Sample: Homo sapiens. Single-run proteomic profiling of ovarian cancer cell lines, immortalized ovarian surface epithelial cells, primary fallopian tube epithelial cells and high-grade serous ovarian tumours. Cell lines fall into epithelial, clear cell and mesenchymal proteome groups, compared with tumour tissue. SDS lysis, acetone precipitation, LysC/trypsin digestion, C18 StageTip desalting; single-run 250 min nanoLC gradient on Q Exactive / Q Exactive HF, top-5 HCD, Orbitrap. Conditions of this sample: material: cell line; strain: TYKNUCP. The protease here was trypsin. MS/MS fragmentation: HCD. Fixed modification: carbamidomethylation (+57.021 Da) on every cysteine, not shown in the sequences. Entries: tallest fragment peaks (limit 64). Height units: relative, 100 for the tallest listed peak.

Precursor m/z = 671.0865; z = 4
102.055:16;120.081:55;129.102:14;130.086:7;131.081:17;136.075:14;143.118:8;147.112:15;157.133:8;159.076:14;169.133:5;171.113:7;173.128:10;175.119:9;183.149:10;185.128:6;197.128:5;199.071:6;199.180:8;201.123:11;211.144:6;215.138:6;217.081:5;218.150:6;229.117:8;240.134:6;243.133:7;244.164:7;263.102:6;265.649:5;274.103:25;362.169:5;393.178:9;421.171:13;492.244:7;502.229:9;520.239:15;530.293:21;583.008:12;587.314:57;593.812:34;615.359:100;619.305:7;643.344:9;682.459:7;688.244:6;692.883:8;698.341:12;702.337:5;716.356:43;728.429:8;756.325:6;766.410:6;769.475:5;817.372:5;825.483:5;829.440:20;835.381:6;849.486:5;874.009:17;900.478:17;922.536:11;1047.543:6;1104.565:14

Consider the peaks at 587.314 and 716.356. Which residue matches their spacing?
The two peaks differ by 129.042; this matches glutamate (E), residue mass 129.043.

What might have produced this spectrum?
1) SADFVVESIGSEVGSLGFAIEGPSQAK | 0.99

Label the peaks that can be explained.
m/z 102.055: imm E
m/z 120.081: imm F
m/z 129.102: y_1-H2O
m/z 130.086: y_1-NH3
m/z 131.081: a_2
m/z 143.118: internal-IG-CO
m/z 147.112: y_1
m/z 157.133: internal-AI-CO
m/z 159.076: b_2
m/z 171.113: internal-IG
m/z 185.128: internal-AI
m/z 199.071: internal-ES-H2O
m/z 201.123: y_2-NH3
m/z 215.138: internal-IE-CO
m/z 217.081: internal-ES
m/z 218.150: y_2
m/z 229.117: internal-VE
m/z 243.133: internal-IE
m/z 263.102: internal-DF
m/z 265.649: y_5²⁺
m/z 274.103: b_3
m/z 362.169: internal-DFV
m/z 393.178: a_4
m/z 421.171: b_4
m/z 492.244: a_5
m/z 502.229: b_5-H2O
m/z 520.239: b_5
m/z 530.293: y_5
m/z 587.314: y_6
m/z 619.305: b_6
m/z 698.341: y_7-H2O
m/z 716.356: y_7
m/z 817.372: b_8-H2O
m/z 829.440: y_8
m/z 835.381: b_8
m/z 900.478: y_9
m/z 1047.543: y_10
m/z 1104.565: y_11

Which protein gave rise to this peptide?
Filamin-B (FLNB, O75369), residues 567 to 593.

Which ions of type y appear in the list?
y1, y2, y5, y6, y7, y8, y9, y10 and y11.